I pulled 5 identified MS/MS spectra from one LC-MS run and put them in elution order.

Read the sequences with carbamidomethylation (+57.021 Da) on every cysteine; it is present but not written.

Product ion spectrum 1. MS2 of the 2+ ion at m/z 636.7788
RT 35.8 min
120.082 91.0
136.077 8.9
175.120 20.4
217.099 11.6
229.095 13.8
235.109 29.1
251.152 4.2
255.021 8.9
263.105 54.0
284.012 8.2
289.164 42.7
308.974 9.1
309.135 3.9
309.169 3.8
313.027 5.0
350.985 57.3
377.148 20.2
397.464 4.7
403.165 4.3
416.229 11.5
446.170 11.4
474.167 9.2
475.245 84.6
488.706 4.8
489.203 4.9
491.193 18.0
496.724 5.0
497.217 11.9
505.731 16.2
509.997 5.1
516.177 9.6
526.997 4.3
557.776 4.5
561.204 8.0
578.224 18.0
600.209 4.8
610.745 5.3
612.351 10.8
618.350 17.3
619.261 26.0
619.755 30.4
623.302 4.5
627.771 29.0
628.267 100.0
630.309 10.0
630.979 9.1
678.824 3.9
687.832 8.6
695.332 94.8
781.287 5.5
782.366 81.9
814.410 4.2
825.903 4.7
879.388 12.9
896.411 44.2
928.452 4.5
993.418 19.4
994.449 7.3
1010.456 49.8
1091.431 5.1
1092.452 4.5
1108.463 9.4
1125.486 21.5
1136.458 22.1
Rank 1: FDNNSGYWNR
Certainty: 99%
Precursor error: +8.7 ppm | Measured neutral mass: 1271.543 Da
Peak identities: 628.267: prec-NH3²⁺; 695.332: y5; 120.082: imm. F; 475.245: y3; 782.366: y6; 263.105: b2; 1010.456: y8; 896.411: y7; 289.164: y2; 235.109: a2; 627.771: prec-H2O²⁺; 1125.486: y9; 175.120: y1; 377.148: b3; 993.418: y8-NH3; 491.193: b4; 578.224: b5; 505.731: y8²⁺; 229.095: NN internal; 879.388: y7-NH3; 497.217: y8-NH3²⁺; 1108.463: y9-NH3; 474.167: b4-NH3; 136.077: imm. Y; 561.204: b5-NH3; 781.287: b7-NH3; 496.724: y8-H2O²⁺

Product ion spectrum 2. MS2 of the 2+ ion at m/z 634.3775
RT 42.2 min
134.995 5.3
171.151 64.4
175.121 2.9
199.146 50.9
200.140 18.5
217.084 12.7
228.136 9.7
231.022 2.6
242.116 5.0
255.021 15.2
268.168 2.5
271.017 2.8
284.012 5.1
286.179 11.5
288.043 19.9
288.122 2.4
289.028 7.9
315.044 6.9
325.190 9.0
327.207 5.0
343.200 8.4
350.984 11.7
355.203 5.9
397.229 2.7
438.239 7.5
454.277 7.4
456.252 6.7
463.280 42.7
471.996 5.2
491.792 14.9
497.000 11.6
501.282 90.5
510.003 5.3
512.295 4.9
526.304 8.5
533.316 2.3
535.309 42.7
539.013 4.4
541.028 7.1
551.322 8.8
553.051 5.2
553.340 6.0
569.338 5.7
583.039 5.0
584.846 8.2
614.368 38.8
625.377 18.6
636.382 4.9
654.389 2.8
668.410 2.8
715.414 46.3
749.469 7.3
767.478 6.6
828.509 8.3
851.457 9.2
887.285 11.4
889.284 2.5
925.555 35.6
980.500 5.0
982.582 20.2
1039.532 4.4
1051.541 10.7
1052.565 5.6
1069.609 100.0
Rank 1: VVSGPLTLPQTR
Certainty: 99%
Precursor error: +8.6 ppm | Measured neutral mass: 1266.740 Da
Peak identities: 1069.609: y10; 501.282: y4; 171.151: a2; 199.146: b2; 715.414: y6; 463.280: y8²⁺; 535.309: y10²⁺; 614.368: y5; 925.555: y8; 982.582: y9; 625.377: prec-H2O²⁺; 491.792: y9²⁺; 286.179: b3; 325.190: b4-H2O; 526.304: y10-H2O²⁺; 343.200: b4; 828.509: y7; 584.846: y11²⁺; 454.277: y8-H2O²⁺; 749.469: b8-H2O; 767.478: b8; 553.340: b6; 355.203: SGPL internal; 242.116: SGP internal; 636.382: b7-H2O; 175.121: y1; 654.389: b7; 268.168: b3-H2O

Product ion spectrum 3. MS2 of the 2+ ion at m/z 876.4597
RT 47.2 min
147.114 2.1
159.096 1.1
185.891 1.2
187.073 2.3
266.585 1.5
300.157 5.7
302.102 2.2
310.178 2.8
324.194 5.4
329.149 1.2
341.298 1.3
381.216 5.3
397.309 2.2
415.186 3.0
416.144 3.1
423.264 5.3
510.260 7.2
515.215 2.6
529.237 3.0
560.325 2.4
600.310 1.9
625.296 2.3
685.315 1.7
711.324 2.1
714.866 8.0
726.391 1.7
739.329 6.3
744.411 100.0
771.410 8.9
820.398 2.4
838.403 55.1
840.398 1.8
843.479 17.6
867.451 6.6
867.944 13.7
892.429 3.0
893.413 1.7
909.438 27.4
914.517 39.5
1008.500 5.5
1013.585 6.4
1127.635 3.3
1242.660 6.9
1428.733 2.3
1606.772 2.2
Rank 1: [Gln->pyro-Glu]-QVIGEDNVAVPSHLYK
Certainty: 99%
Precursor error: +9.0 ppm | Measured neutral mass: 1750.905 Da
Peak identities: 744.411: y6; 838.403: b8; 914.517: y8; 909.438: b9; 843.479: y7; 867.944: prec-NH3²⁺; 771.410: y14²⁺; 714.866: y13²⁺; 510.260: b5; 1242.660: y11; 867.451: prec-H2O²⁺; 1013.585: y9; 739.329: b7; 300.157: IGE internal; 1008.500: b10; 324.194: b3; 381.216: b4; 423.264: y3; 1127.635: y10; 416.144: GEDN internal; 415.186: IGED internal; 310.178: y2; 820.398: b8-H2O; 560.325: y4; 187.073: GE internal; 1428.733: y13; 302.102: GED internal; 147.114: y1; 329.149: DNV internal

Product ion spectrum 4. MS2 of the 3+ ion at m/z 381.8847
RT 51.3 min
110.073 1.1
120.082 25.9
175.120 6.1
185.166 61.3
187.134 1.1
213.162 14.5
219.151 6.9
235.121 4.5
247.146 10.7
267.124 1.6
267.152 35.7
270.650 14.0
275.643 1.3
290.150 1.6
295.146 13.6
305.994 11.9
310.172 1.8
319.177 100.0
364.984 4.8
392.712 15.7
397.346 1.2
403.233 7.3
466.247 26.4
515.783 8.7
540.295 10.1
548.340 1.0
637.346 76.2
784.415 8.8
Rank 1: LVFFPHLDR
Certainty: 99%
Precursor error: +7.5 ppm | Measured neutral mass: 1142.632 Da
Peak identities: 319.177: y5²⁺; 637.346: y5; 185.166: a2; 267.152: FF-CO internal; 466.247: y7²⁺; 120.082: imm. F; 392.712: y6²⁺; 213.162: b2; 270.650: y4²⁺; 295.146: FF internal; 247.146: VF internal; 540.295: y4; 784.415: y6; 515.783: y8²⁺; 403.233: y3; 219.151: VF-CO internal; 175.120: y1; 235.121: PH internal; 310.172: y5-H2O²⁺; 290.150: y2; 110.073: imm. H

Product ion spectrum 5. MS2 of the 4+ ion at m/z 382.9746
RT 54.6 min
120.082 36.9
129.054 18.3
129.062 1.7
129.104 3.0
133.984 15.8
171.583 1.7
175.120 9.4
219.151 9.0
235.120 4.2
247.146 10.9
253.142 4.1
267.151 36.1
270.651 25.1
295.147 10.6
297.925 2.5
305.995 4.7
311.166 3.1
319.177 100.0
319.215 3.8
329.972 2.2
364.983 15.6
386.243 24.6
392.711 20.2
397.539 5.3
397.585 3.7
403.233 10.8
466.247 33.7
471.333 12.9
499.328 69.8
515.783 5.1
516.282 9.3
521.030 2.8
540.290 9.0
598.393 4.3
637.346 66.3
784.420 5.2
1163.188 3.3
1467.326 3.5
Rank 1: KLSGLVFFPHLDR
Certainty: 99%
Precursor error: +8.6 ppm | Measured neutral mass: 1527.869 Da
Peak identities: 319.177: y5²⁺; 499.328: b5; 637.346: y5; 120.082: imm. F; 267.151: FF-CO internal; 466.247: y7²⁺; 270.651: y4²⁺; 386.243: b4; 392.711: y6²⁺; 471.333: a5; 247.146: VF internal; 403.233: y3; 295.147: FF internal; 175.120: y1; 540.290: y4; 219.151: VF-CO internal; 784.420: y6; 515.783: y8²⁺; 598.393: b6; 235.120: PH internal; 311.166: y7³⁺

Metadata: Source species: Homo sapiens. MS/MS fragmentation: HCD.